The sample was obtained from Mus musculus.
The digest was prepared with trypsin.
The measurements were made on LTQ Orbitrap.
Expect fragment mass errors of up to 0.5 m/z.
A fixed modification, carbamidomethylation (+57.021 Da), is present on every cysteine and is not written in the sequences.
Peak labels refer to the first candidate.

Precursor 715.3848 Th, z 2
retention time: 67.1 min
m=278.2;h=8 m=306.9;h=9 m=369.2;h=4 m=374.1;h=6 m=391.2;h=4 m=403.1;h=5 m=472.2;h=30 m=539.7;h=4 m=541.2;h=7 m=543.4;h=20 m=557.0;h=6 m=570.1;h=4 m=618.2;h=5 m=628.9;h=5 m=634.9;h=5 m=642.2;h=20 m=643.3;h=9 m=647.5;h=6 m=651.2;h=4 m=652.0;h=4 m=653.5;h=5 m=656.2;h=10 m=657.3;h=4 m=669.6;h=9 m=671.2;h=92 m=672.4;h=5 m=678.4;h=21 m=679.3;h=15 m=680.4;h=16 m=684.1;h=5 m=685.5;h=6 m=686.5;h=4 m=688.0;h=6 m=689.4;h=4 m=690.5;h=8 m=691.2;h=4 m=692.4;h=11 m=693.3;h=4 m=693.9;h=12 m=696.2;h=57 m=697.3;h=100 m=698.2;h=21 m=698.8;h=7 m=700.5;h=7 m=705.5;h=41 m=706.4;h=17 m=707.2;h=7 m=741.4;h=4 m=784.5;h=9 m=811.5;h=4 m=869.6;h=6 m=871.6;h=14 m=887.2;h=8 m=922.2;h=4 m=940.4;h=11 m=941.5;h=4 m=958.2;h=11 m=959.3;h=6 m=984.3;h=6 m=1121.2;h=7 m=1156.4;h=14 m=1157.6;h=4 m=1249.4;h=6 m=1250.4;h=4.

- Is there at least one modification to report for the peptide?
  Yes. Modification list: a heavy SILAC label on R12.

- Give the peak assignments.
  472.2: y3, 656.2: y5, 784.5: y6, 871.6: y7, 1156.4: y10, 887.2: b8, 958.2: b9, 1249.4: b11, 541.2: b5-H2O, 940.4: b9-H2O, 543.4: y4 or y9++, 657.3: y5 isotope, 959.3: b9 isotope, 1157.6: y10 isotope, 1250.4: b11 isotope

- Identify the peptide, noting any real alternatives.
  1. CLATLSQIAYQR[Label:13C(6)] | very high

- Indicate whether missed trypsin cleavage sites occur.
  The peptide contains none.

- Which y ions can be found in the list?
  y3, y5, y6, y7 and y10.

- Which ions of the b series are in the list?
  b8, b9 and b11.

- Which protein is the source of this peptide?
  Caldesmon 1 (Cald1, D3Z6I7), residues 12 to 23.